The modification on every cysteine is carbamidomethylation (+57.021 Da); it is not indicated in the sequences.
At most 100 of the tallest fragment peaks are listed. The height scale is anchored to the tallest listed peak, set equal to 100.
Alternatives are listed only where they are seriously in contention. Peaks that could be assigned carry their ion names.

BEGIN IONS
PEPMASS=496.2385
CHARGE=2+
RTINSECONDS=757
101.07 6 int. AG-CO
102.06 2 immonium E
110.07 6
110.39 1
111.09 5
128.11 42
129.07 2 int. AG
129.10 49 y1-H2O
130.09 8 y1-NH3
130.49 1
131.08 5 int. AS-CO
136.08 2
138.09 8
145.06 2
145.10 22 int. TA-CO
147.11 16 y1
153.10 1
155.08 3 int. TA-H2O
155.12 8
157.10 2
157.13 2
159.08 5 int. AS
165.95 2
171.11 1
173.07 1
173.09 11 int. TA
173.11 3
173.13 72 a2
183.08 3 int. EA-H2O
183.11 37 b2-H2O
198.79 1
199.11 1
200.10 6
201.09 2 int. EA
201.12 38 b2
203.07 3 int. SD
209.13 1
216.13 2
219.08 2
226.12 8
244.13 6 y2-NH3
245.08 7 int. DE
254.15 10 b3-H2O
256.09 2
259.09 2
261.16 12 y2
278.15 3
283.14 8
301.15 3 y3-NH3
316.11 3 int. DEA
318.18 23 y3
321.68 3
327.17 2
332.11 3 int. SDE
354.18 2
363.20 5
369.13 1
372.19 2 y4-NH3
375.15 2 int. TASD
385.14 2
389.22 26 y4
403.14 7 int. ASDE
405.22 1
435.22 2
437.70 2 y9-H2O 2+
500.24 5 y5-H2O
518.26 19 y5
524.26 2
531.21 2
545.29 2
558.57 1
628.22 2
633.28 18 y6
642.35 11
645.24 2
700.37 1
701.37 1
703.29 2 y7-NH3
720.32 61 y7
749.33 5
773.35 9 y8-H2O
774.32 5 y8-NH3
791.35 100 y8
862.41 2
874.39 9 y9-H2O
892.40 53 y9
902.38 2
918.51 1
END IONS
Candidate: VTASDEAGNK
Confidence in the match: 0.99
Elemental formula: C39H66N12O18
Explained intensity: 79%
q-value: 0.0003
Measured neutral mass: 990.462 Da

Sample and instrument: Biological source: Bacillus amyloliquefaciens. Sample conditions: strain: Ba168 (CGMCC 6462); material: culture supernatant proteins; medium: inorganic nitrogen medium (glucose, ammonium sulfate); time: 72 h; extract: ammonium sulfate precipitate, tryptic digest. The protein sample was treated with trypsin for digestion. Tandem mass spectra were obtained on Q Exactive.